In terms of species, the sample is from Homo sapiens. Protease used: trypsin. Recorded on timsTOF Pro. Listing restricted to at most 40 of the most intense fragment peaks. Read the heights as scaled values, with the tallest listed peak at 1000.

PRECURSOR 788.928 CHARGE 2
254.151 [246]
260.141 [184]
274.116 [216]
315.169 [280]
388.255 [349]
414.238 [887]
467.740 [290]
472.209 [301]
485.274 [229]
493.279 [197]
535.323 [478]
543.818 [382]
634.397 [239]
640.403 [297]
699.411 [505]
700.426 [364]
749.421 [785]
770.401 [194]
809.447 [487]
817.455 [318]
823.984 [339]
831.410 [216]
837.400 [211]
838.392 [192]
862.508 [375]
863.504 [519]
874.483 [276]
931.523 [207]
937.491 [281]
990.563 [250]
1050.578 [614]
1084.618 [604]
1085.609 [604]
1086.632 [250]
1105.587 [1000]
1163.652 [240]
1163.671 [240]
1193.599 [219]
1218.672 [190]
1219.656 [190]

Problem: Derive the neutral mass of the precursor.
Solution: From (m/z − 1.00728) × 2 we get 1575.841 Da.

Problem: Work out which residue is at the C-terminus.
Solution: Lysine [K].

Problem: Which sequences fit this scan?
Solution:
1) ALC[Propionamide]IDQLDVFLQK | near certain, 99%

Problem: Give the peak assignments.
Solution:
- 388.255: y(3) +LQK
- 535.323: y(4) +F
- 634.397: y(5) +V
- 749.421: y(6) +D
- 862.508: y(7) +L
- 990.563: y(8) +Q
- 1105.587: y(9) +D
- 1218.672: y(10) +I

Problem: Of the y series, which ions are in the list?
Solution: y3, y4, y5, y6, y7, y8, y9 and y10.

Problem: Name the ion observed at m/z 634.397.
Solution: m/z: 634.397 | Ion: y(5) | Description: the last 5 residues (VFLQK), charge 1+